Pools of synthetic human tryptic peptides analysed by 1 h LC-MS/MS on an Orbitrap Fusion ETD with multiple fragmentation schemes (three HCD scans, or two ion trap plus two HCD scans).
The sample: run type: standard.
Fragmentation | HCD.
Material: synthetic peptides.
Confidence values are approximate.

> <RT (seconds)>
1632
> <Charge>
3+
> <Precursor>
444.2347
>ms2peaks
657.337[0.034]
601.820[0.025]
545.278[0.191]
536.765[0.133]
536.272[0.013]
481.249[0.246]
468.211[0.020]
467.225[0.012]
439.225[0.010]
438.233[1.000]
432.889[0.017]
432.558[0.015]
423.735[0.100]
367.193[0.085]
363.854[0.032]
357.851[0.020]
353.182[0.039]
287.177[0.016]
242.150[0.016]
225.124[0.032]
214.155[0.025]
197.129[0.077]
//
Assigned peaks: 287.177 = y4²⁺, 367.193 = y5²⁺ +C(cam), 423.735 = y6²⁺ +I, 481.249 = y7²⁺ +D, 545.278 = y8²⁺ +Q, 363.854 = y8³⁺, 601.820 = y9²⁺ +L, 242.150 = b2 +QL, 536.272 = y8-H2O²⁺, 536.765 = y8-NH3²⁺, 225.124 = b2-NH3, 353.182 = b3-NH3, 467.225 = b4-H2O, 468.211 = b4-NH3, 214.155 = a2, 438.233 = prec-H2O³⁺
Best hit: QLQDIC(cam)RLER [high, 99%]
Chemical formula: C54H95N19O18S
Calculated mass: 1329.6823 Da
Matched intensity: 92%
Cleavages seen: 6 of 9
Precursor neutral mass: 1329.682 Da
Order not shown by the fragments: R7-R10